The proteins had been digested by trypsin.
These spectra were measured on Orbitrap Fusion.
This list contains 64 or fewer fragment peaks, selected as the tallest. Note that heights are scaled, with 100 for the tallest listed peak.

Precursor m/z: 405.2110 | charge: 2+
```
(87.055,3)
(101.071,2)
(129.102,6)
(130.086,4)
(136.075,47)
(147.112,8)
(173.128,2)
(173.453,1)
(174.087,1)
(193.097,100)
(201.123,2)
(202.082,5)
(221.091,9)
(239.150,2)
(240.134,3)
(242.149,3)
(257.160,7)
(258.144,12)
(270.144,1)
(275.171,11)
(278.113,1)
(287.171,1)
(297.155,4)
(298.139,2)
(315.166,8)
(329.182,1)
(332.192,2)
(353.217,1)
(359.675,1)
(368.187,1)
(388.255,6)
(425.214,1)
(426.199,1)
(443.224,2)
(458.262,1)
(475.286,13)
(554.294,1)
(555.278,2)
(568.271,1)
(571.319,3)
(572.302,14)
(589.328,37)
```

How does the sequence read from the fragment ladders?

The precursor ion (m/z 405.2110, charge 2+) has a neutral mass of 808.407 Da.

y series, C-terminal end first, starting from the mass of water plus a proton (19.018):
y1 147.112: +128.094 = K
y2 275.171: +128.059 = Q
y3 388.255: +113.084 = L/I
y4 475.286: +87.031 = S
y5 589.328: +114.042 = N
Whole peptide (MH+) minus the last y ion: 220.09 = perhaps G + Y (order unknown)

Combined: (220.09 Da)NSLQK. These steps give only the mass of each gap. L is written for L/I.

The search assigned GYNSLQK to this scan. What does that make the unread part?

220.09 Da is GY, whose residues add up to 220.085.
Total: 808.408 Da calculated, 808.407 Da from the precursor.

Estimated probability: 99%
Interpreted peaks: 87.055 Imm-N, 101.071 Imm-Q, 129.102 y1-18, 130.086 y1-17, 136.075 Imm-Y, 147.112 y1, 173.128 int(SL-28), 174.087 int(NS-28), 193.097 a2, 201.123 int(SL), 202.082 int(NS), 221.091 b2, 242.149 int(LQ), 257.160 y2-18, 258.144 y2-17, 275.171 y2, 278.113 int(YN), 297.155 int(NSL-18), 315.166 int(NSL), 329.182 int(SLQ), 368.187 y6-17^2, 388.255 y3, 443.224 int(NSLQ), 458.262 y4-17, 475.286 y4, 571.319 y5-18, 572.302 y5-17, 589.328 y5